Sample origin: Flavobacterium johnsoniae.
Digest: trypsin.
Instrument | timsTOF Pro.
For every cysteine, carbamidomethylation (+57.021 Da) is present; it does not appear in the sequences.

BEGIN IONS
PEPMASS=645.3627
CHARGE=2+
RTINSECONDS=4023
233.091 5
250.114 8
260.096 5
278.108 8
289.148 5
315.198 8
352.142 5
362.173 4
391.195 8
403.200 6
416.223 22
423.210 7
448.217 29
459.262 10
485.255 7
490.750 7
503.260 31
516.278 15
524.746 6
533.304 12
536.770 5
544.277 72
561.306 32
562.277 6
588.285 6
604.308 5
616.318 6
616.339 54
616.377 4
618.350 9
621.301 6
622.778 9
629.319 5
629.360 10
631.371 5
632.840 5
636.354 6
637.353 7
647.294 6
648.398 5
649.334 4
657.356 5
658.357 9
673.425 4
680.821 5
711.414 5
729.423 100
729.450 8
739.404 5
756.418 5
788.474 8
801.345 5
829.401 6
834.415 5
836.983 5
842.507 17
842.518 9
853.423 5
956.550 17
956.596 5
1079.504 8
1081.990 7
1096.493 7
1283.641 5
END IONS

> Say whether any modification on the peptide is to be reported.
No reportable modification.

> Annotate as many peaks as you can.
391.20 = int(IYN) | 416.22 = y4 | 448.22 = b4 | 503.26 = y5 | 533.30 = a5 | 544.28 = b5-NH3 | 561.31 = b5 | 616.34 = y6 | 636.35 = prec-H2O 2+ | 657.36 = b6-NH3 | 711.41 = y7-H2O | 729.42 = y7 | 842.51 = y8 | 956.55 = y9

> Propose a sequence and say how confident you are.
* GIYNIIISPGSR (confidence 99%)

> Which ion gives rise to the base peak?
Peak m/z 729.423 -> y7: the last 7 residues (IISPGSR), charge 1+.